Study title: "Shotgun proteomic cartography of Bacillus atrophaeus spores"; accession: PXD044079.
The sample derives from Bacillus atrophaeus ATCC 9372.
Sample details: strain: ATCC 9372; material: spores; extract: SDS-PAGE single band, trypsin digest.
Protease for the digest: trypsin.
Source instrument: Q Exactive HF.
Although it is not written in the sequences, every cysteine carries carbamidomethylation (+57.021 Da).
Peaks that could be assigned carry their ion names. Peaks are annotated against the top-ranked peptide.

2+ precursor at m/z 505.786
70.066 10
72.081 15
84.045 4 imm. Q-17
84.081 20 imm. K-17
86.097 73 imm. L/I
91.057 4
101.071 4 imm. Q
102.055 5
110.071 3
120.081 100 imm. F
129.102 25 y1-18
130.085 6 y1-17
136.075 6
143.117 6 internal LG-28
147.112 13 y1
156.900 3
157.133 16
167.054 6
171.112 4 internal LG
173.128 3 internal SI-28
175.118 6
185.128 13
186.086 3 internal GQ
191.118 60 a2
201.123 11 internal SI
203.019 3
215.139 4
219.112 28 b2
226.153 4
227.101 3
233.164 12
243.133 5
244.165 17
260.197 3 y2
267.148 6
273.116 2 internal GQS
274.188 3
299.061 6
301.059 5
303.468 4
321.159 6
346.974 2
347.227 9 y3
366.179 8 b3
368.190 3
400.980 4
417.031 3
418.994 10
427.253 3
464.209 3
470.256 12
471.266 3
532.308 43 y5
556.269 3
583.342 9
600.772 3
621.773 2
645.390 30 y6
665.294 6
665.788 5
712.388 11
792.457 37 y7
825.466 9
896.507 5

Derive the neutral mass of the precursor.
That works out to 1009.557 Da: (m/z − 1.00728) × 2.

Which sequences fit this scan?
AFFLGQSIK, 99%